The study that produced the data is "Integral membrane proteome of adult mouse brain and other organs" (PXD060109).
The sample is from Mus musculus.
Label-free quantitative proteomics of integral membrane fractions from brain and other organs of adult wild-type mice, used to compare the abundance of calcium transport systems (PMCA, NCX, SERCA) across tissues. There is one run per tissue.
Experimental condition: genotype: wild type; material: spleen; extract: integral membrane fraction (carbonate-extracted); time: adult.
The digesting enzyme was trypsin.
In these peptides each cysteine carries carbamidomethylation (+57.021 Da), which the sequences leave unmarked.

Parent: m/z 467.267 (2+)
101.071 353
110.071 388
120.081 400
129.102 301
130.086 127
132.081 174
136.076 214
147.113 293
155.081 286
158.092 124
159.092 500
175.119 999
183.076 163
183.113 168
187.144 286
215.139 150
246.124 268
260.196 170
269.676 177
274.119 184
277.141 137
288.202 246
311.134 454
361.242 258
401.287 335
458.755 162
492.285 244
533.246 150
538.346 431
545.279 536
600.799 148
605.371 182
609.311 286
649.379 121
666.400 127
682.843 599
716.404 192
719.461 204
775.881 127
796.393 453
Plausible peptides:
1. (-17.03)-QGVQHLLR [0.99]
Mods: cyclisation to pyroglutamate on the N-terminus; Matched intensity: 33%; Backbone bonds with an ion: 5 of 7; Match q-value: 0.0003; Protein match: Unconventional myosin-If (Myo1f, P70248); Protein positions: 651-658; Observed mass: 932.519 Da; Residues whose order the peaks leave open: Q1-V3
Matched peaks: [(101.07, "immonium Q"), (110.07, "immonium H"), (158.09, "y1-NH3"), (175.12, "y1"), (269.68, "y4++"), (288.20, "y2"), (401.29, "y3"), (458.76, "prec-NH3++"), (533.25, "b5"), (538.35, "y4"), (649.38, "y5-NH3"), (666.40, "y5")]